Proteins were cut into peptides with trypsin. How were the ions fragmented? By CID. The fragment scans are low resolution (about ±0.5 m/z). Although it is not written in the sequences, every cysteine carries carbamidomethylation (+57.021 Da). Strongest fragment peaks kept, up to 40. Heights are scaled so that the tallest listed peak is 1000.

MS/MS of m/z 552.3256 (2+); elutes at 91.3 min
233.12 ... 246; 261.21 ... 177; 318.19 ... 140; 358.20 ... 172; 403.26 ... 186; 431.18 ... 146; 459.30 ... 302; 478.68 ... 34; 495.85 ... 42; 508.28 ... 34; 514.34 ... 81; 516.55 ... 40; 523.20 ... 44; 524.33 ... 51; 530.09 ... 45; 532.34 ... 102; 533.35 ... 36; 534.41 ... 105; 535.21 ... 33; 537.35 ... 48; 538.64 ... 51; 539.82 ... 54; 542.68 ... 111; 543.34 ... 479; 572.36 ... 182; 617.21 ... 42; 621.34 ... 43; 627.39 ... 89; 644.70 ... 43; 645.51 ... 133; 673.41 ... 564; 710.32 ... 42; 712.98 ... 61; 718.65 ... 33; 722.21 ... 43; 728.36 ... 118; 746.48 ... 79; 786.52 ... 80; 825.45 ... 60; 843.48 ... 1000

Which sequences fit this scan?
1) FLGLTLTPNK | very strong, 99%

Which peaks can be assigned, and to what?
233.12 is a2; 261.21 is y2 or b2; 318.19 is b3; 358.20 is y3; 403.26 is a4; 431.18 is b4; 459.30 is y4; 514.34 is b5-H2O; 532.34 is b5; 533.35 is b5 13C; 543.34 is precursor-H2O++; 572.36 is y5; 627.39 is b6-H2O; 645.51 is b6; 673.41 is y6; 728.36 is b7-H2O; 746.48 is b7; 786.52 is y7; 843.48 is y8

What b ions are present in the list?
b3, b4, b5, b6 and b7.

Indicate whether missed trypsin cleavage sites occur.
It has none.

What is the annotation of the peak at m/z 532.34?
m/z 532.34 is labelled b5, which refers to the first 5 residues (FLGLT), charge 1+.